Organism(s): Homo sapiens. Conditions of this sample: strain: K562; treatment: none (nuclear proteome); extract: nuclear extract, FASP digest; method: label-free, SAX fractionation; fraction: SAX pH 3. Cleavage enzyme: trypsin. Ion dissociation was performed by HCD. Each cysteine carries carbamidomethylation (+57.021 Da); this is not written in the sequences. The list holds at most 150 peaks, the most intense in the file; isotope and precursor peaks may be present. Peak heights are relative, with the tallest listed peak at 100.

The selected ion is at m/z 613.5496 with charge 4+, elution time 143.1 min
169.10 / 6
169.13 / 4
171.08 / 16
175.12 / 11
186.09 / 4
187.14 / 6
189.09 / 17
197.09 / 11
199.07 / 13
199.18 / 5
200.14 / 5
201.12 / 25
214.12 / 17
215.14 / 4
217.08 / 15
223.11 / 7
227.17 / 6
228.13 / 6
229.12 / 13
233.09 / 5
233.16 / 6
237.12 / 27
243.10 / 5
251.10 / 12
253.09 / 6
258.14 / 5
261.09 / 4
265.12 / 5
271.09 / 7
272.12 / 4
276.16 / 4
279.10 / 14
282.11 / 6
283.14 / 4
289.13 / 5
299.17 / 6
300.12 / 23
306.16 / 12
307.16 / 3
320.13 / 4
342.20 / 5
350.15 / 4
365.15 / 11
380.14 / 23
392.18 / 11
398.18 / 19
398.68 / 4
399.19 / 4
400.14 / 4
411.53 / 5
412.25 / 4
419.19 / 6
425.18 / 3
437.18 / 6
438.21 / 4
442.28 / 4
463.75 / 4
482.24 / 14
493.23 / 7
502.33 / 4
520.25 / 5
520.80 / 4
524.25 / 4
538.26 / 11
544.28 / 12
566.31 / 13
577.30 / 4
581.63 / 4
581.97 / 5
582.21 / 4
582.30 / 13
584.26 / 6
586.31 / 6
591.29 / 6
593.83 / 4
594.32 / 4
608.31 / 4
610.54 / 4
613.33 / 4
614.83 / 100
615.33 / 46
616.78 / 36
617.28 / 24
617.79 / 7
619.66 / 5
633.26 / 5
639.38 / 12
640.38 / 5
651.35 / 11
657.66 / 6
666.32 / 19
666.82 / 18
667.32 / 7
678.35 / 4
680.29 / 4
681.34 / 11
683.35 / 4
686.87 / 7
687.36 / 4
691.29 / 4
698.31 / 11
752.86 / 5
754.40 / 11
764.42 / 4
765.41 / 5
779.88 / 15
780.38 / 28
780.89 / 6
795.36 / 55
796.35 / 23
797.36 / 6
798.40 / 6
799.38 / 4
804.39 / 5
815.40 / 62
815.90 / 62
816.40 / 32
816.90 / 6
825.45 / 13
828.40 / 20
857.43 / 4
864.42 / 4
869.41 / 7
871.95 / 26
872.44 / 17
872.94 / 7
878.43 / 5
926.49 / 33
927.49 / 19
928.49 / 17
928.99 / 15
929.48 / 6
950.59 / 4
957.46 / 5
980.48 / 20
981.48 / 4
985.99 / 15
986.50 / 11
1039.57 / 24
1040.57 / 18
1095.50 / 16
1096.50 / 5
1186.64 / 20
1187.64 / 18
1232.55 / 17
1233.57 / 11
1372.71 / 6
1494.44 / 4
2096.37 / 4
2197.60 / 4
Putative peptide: N(deam)TTYDLIANIVHDGKPSEGSYR
Estimated confidence: confident
Elemental formula: C106H163N29O38
Theoretical neutral mass: 2450.1714 Da
Protein match: Ubiquitin carboxyl-terminal hydrolase 39 (USP39, Q53GS9)
Taxon: Homo sapiens
Neutral mass: 2450.169 Da
Interpreted peaks: 175.12 (y1), 189.09 (a2), 199.07 (b2-H2O), 217.08 (b2), 299.17 (int(IAN)), 300.12 (b3-H2O), 342.20 (int(DLI)), 380.14 (int(TYD)), 392.18 (int(YDL)), 398.18 (y7++), 398.68 (y7++ isotope), 411.53 (y11+++), 412.25 (int(LIAN)), 438.21 (int(HDGK)), 482.24 (y4), 493.23 (int(TYDL)), 520.25 (y14+++), 581.63 (y16+++), 581.97 (y16+++ isotope), 616.78 (y11++), 617.28 (y11++ isotope), 617.79 (y11++ 2nd isotope), 657.66 (y18+++), 666.32 (y12++), 666.82 (y12++ isotope), 667.32 (y12++ 2nd isotope), 680.29 (y6-H2O), 691.29 (b6-H2O), 698.31 (y6), 779.88 (y14++), 780.38 (y14++ isotope), 795.36 (y7), 804.39 (b7-H2O), 815.40 (y15++), 815.90 (y15++ isotope), 816.40 (y15++ 2nd isotope), 816.90 (y15++ 3rd isotope), 871.95 (y16++), 980.48 (y9), 981.48 (y9 isotope), 985.99 (y18++), 986.50 (y18++ isotope), 1095.50 (y10), 1096.50 (y10 isotope), 1232.55 (y11), 1233.57 (y11 isotope)